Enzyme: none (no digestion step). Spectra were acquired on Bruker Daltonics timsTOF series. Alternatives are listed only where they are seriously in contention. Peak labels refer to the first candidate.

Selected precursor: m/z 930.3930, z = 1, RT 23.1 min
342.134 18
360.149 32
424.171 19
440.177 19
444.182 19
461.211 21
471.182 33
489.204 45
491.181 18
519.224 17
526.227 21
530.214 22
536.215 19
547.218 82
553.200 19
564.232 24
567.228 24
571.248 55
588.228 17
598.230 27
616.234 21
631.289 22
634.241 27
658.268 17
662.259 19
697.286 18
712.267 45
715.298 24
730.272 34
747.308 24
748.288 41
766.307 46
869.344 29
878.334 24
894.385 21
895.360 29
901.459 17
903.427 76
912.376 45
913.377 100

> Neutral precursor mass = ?
Computed: 929.386 Da. Method: (m/z − 1.00728) × 1.

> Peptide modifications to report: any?
No, none.

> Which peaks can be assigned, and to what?
b4-H2O 342.134
b4 360.149
y4 424.171
b5-H2O 489.204
b6-NH3 547.218
b6 564.232
y5 571.248
b7-NH3 634.241
y6 658.268
y7-H2O 697.286
y7 715.298
b8-H2O 747.308
b8-NH3 748.288
parent-H2O 912.376
parent-NH3 913.377

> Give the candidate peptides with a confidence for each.
TNGSFGSNF
Match confidence: 99%
Lower-ranked matches: none found

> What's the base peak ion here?
The peak at m/z 913.377 is parent-NH3: the whole peptide after loss of ammonia.

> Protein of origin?
Probable ATP-dependent RNA helicase DDX5 (DDX5, P17844), residues 541 to 549.

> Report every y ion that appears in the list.
y4, y5, y6 and y7.

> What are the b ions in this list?
b4 and b6.